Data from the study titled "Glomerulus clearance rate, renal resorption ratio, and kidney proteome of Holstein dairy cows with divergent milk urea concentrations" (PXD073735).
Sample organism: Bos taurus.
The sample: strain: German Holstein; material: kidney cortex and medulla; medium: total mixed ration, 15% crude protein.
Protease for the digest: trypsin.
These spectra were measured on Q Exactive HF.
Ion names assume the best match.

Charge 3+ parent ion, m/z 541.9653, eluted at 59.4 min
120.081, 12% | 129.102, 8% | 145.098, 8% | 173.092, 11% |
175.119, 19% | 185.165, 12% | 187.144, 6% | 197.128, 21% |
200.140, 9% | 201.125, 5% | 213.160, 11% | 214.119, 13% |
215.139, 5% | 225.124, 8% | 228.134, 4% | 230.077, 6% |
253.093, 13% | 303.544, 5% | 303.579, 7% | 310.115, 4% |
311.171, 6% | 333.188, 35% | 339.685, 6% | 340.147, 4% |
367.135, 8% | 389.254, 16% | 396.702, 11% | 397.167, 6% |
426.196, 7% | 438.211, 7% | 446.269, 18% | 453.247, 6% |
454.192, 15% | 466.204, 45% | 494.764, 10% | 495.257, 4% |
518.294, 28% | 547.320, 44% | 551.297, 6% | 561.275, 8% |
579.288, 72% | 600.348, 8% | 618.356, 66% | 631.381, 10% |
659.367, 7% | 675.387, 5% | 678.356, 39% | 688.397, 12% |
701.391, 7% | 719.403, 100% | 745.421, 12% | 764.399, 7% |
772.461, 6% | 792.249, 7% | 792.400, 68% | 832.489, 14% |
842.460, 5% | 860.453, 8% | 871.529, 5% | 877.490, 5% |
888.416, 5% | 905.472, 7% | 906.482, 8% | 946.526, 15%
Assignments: {"y1": 175.119, "y3": 333.188, "y4": 446.269, "y5": 547.320, "y6": 618.356, "y7": 719.403, "y8": 832.489, "y9": 946.526, "b2": 253.093, "b3": 310.115, "b4": 367.135, "b5": 466.204, "b6": 579.288, "b7": 678.356, "b7 2+": 339.685, "b8": 792.400, "b8 2+": 396.702, "b9": 905.472, "b9 2+": 453.247, "y6-H2O": 600.348, "y7-H2O": 701.391, "b6-H2O": 561.275, "b10-H2O 2+": 494.764, "b10-NH3 2+": 495.257, "a5": 438.211, "a6": 551.297, "a8": 764.399, "a9": 877.490, "int(TA-CO)": 145.098, "int(TA)": 173.092, "int(VI-CO)": 185.165, "int(IT-CO)": 187.144, "int(IT-H2O)": 197.128, "int(NI-CO)": 200.140, "int(VI)": 213.160, "int(VN)": 214.119, "int(IT)": 215.139, "int(NI)": 228.134, "b9 M+1": 906.482}
Peptide call: DHGGVIVNITATLGTR - 0.99
PTMs: none | Molecular formula: C69H118N22O23 | Monoisotopic mass: 1622.8740 Da | Matched intensity: 78% | Cleavages seen: 13 of 15